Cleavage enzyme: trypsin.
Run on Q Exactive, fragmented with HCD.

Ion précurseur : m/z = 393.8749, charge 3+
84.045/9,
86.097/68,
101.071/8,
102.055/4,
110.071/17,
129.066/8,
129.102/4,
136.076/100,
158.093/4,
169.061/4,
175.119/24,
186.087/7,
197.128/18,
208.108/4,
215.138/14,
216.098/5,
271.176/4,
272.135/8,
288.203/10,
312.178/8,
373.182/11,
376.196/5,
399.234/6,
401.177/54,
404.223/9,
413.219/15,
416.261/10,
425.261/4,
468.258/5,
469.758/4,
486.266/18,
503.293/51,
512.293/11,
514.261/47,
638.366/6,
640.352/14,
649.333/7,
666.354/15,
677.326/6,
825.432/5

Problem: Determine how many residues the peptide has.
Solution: The peptide is 9 residues long.

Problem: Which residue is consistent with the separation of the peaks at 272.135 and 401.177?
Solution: It works out to 129.042, which fits glutamate (E) (residue mass 129.043).

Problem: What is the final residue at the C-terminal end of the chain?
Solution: Arginine, symbol R.

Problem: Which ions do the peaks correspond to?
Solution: 175.119 [y1 +R]; 288.203 [y2 +I]; 416.261 [y3 +Q]; 503.293 [y4 +S]; 666.354 [y5 +Y]; 272.135 [b2 +RD]; 401.177 [b3 +E]; 514.261 [b4 +L]; 677.326 [b5 +Y]; 158.093 [y1-NH3]; 271.176 [y2-NH3]; 399.234 [y3-NH3]; 486.266 [y4-NH3]; 649.333 [y5-NH3]; 373.182 [a3]; 216.098 [internal-SQ]; 84.045 [imm. E-H2O]; 86.097 [imm. L/I]; 101.071 [imm. Q]; 102.055 [imm. E]; 136.076 [imm. Y]

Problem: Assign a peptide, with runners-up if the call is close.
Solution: RDELYSQIR
Match probability: 0.99

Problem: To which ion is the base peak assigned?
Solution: It is imm. Y at m/z 136.076: the immonium ion of tyrosine.

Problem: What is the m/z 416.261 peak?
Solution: Ion y3 is the peak at m/z 416.261: the last 3 residues (QIR), charge 1+.

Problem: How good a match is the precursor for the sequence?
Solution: The calculated m/z is 393.8754, so the error is -1.3 ppm.